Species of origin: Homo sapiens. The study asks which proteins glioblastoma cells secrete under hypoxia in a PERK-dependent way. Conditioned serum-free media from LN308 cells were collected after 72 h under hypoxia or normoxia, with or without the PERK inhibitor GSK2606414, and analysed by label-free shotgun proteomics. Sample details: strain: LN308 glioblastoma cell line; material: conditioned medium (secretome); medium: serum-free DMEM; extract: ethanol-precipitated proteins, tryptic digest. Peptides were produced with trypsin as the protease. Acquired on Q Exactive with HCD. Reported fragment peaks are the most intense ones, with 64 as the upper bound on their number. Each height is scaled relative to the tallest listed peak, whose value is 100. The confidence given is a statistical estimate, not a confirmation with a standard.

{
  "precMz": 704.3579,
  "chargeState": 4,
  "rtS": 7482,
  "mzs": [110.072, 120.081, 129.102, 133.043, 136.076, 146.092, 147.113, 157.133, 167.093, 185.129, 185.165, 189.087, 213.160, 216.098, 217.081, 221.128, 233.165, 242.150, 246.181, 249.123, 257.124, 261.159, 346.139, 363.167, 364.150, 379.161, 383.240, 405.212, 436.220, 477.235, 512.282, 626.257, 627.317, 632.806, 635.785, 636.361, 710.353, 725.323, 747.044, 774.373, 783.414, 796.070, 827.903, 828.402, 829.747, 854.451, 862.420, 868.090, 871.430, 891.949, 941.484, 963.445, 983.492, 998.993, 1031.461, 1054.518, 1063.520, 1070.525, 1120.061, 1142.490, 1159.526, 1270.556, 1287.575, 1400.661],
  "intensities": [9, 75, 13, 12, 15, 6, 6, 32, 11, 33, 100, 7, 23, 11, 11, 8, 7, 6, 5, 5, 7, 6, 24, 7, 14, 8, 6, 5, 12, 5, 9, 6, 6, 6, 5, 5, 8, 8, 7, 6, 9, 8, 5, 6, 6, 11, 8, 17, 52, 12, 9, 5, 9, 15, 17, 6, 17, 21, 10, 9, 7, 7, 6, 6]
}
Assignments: y_6 at 783.41 | y_7 +A at 854.45 | y_8 +E at 983.49 | y_9 +S at 1070.53 | y_10^2+ +H[+57.0215] at 632.81 | y_13^2+ +NLY at 827.90 | y_14^2+ +K at 891.95 | y_15^2+ +V at 941.48 | y_16^2+ +D at 998.99 | y_17^2+ +E at 1063.52 | y_18^2+ +L at 1120.06 | y_18^3+ at 747.04 | y_19^3+ +F at 796.07 | y_20^3+ +T at 829.75 | y_21^3+ +D at 868.09 | b_2 +LV at 213.16 | y_17-H2O^2+ at 1054.52 | a_2 at 185.17 | DT-CO internal at 189.09 | DT internal at 217.08 | TF-CO internal at 221.13 | FL-CO internal at 233.17 | TF internal at 249.12 | FL internal at 261.16 | DTF-H2O internal at 346.14 | DTF internal at 364.15 | DTFL internal at 477.24 | imm(H) at 110.07 | imm(F) at 120.08 | imm(Y) at 136.08 | y_13^2+ isotope at 828.40
Proposed sequence: LVDTFLEDVKNLYH[+57.0215]SEAFSINFR
P(correct): 90%
Other contenders: nothing close
PTMs: carbamidomethylation on H14; Elemental formula: C129H192N32O39; Precursor error: +0.0 ppm; Share of listed intensity explained: 58%; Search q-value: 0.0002; Protein match: Alpha-1-antiproteinase (SERPINA1, P34955); Residues: 148-170; Taxon: Bos taurus; Precursor neutral mass: 2813.402 Da